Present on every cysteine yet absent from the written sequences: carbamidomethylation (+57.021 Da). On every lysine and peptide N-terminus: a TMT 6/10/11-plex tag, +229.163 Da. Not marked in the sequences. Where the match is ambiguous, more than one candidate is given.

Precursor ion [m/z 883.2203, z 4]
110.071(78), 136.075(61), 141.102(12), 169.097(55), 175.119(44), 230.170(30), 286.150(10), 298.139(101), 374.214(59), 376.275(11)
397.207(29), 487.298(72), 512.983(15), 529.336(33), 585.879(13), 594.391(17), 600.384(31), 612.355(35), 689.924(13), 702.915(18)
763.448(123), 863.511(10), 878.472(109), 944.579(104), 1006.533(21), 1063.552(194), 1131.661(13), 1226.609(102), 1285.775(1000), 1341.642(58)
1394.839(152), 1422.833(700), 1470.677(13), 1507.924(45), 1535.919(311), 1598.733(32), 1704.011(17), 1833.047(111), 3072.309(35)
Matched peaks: y1 +R = 175.119, y3 +AQ = 374.214, y4 +L = 487.298, y5 +I = 600.384, y6 +Y = 763.448, y7 +D = 878.472, y8 +Q = 1006.533, y9 +G = 1063.552, y10 +Y = 1226.609, y11 +D = 1341.642, y12 +E = 1470.677, y13 +Q = 1598.733, b4 = 944.579, b5++ +I = 529.336, b6++ +L = 585.879, b7 +D = 1285.775, b8 +H = 1422.833, b9 +L = 1535.919, b11 +PA = 1704.011, b12 +E = 1833.047, y2-NH3 = 286.150, b8-H2O++ = 702.915, a8 = 1394.839, a9 = 1507.924, internal PA-CO = 141.102, internal PA = 169.097, internal PAE = 298.139, internal PAEV = 397.207, immonium H = 110.071, immonium Y = 136.075, whole tag = 230.170
Peptide matches:
* LEKDILDHLPAEVQEDYGQDYILAQR, confident, 99%
Theoretical neutral mass: 3528.8506 Da
Precursor mass error: +0.4 ppm
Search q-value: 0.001
Protein: 17-beta-hydroxysteroid dehydrogenase type 2 (HSD17B2, P37059)
Organism: Homo sapiens
Precursor neutral mass: 3528.852 Da

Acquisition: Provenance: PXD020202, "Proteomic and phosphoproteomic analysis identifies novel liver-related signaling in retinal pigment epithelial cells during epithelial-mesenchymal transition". The sample comes from Homo sapiens. The study examines early signaling and protein abundance changes during epithelial-mesenchymal transition of human induced pluripotent stem cell-derived retinal pigment epithelium monolayers. EMT was induced by enzymatic dissociation or by co-treatment with TGF-beta and TNF-alpha, and the proteome and phosphoproteome were measured at 1 hour and 12 hours. Ten samples were multiplexed with TMT 10-plex. Recorded for this sample: strain: hiPSC-derived retinal pigment epithelium (from IMR-90 fibroblast iPSCs); material: cells. enzyme=trypsin. MS used: Q Exactive. Fragment m/z values are singly charged equivalents where a charge could be assigned, and as recorded otherwise.